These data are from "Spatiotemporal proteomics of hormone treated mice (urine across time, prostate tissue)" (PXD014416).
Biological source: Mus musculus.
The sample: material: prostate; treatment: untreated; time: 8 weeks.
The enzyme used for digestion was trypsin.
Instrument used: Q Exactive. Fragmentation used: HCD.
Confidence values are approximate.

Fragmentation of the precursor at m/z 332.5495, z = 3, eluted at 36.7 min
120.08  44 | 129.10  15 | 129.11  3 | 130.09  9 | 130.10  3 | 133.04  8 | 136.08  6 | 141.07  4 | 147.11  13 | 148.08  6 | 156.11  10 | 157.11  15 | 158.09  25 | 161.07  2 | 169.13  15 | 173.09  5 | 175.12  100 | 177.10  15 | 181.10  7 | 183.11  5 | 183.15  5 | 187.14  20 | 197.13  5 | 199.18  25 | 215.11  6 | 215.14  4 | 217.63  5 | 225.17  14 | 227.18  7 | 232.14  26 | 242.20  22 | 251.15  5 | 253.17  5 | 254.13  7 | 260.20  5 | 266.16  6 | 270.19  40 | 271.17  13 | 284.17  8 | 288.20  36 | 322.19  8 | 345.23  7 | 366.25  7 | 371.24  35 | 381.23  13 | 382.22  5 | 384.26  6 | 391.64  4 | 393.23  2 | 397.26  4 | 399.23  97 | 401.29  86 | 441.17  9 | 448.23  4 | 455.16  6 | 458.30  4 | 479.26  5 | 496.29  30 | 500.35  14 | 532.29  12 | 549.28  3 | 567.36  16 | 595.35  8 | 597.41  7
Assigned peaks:
175.12,y(1)
288.20,y(2)
401.29,y(3)
500.35,y(4)
597.41,y(5)
270.19,b(2)
399.23,b(3)
496.29,b(4)
595.35,b(5)
157.11,y(1)-18
158.09,y(1)-17
271.17,y(2)-17
384.26,y(3)-17
253.17,b(2)-17
381.23,b(3)-18
479.26,b(4)-17
129.11,a(1)
242.20,a(2)
371.24,a(3)
567.36,a(5)
169.13,PV-28 internal
197.13,PV internal
199.18,LI-28 internal
227.18,LI internal
Peptide candidates:
#1 RIEPVLIR, very high
Calculated mass: 994.6287 Da
Intensity explained: 65%
Source protein: Serine protease inhibitor Kazal-type 1 (Spink1, P09036)
Species: Mus musculus
Neutral mass: 994.627 Da